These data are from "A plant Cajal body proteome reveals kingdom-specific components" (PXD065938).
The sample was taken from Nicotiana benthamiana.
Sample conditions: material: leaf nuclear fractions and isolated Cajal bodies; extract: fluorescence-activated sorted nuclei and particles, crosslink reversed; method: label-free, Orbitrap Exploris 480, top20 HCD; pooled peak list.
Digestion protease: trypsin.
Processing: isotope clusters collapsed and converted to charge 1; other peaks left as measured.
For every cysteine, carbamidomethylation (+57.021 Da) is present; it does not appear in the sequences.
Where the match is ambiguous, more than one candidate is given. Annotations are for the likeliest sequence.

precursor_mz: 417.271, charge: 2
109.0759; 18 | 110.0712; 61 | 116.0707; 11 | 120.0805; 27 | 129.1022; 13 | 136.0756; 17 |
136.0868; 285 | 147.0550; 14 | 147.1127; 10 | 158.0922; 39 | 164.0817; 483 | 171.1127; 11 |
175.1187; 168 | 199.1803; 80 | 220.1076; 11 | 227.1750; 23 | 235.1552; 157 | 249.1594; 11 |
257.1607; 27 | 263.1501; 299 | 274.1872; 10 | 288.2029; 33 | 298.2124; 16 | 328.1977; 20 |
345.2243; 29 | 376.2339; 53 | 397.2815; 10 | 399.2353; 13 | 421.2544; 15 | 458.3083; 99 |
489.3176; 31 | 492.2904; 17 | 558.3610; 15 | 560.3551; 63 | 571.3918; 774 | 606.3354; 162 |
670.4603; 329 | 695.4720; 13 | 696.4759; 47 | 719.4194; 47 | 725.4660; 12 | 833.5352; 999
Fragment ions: 110.0712 [immonium H], 136.0868 [a1], 158.0922 [y1-NH3], 164.0817 [b1], 171.1127 [int AV], 175.1187 [y1], 199.1803 [int LL-CO], 227.1750 [int LL], 235.1552 [a2], 257.1607 [y2-NH3], 263.1501 [b2], 274.1872 [y2], 298.2124 [int LLA], 328.1977 [y3-NH3], 345.2243 [y3], 376.2339 [b3], 397.2815 [int VLLA], 458.3083 [y4], 489.3176 [b4], 560.3551 [b5], 571.3918 [y5], 670.4603 [y6], 833.5352 [prec]
Likeliest peptide: [Delta:H(2)C(2)]-HVLLAVR [high]
Precursor neutral mass: 832.527 Da | Residues whose order the peaks leave open: none